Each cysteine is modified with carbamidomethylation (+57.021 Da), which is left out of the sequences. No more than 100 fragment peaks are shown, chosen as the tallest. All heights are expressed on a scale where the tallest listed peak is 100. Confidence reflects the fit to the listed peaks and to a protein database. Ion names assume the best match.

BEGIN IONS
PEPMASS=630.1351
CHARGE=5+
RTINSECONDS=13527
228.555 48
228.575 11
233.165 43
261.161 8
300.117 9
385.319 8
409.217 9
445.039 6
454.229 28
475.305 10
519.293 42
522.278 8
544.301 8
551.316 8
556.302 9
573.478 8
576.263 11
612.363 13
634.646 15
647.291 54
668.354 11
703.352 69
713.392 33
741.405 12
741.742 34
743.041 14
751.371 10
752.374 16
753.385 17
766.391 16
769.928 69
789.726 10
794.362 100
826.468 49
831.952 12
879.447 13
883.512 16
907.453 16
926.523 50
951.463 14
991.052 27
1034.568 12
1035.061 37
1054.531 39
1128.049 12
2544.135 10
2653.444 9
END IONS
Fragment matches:
519.29  y4
713.39  y12²⁺
769.93  y13²⁺ +L
826.47  y14²⁺ +I
551.32  y14³⁺
926.52  y16²⁺ +SL
991.05  y17²⁺ +E
1034.57  y18²⁺ +S
576.26  b5
647.29  b6 +A
794.36  b7 +F
907.45  b8 +L
454.23  b8²⁺
879.45  a8
233.17  internal-FL-CO
261.16  internal-FL
Ranked matches:
  M[+15.9949]RQSGAFLATSESLILQLVRDASHPQFK, probability 90%
Formula: C138H224N40O42S
Explained intensity: 52%
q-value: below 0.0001
Organism: Mus musculus

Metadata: Sample: Mus musculus. Sample details: material: primary hepatocytes; genotype: liver-specific Cluh knockout. Proteins were digested with trypsin. Acquisition details: instrument Q Exactive, fragmentation HCD.